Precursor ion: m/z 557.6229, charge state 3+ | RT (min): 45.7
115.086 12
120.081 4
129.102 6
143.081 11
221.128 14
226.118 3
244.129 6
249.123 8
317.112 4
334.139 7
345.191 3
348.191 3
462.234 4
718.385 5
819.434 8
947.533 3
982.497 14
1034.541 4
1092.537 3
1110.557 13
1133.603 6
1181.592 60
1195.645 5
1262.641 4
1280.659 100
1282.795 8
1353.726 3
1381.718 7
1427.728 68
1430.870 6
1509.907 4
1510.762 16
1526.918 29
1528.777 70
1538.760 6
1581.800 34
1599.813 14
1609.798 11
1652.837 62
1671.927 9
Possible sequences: {"AATFVAQYTKQKWE": "99%"}
Mods: none
Molecular formula: C78H115N19O22
Monoisotopic mass: 1669.8464 Da
Bonds covered: 11 of 13
Protein match: Uncharacterized protein (LOC512672, F1MGC3)
Protein's organism: Bos taurus
Neutral mass: 1669.847 Da
Order not shown by the fragments: K10-Q11, W13-E14
Fragment annotation: [(115.086, "a2"), (120.081, "F immonium"), (143.081, "b2"), (221.128, "TF-CO internal"), (226.118, "b3-H2O"), (244.129, "b3"), (249.123, "TF internal"), (334.139, "y2"), (348.191, "TFV internal"), (462.234, "y3"), (718.385, "y5"), (819.434, "y6"), (982.497, "y7"), (1092.537, "y8-H2O"), (1110.557, "y8"), (1181.592, "y9"), (1262.641, "y10-H2O"), (1280.659, "y10"), (1427.728, "y11"), (1510.762, "y12-H2O"), (1528.777, "y12"), (1581.800, "y13-H2O"), (1599.813, "y13")]

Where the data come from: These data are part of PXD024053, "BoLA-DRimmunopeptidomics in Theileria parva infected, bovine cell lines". Source organism: Bos taurus. The workflow contained no protease digestion step.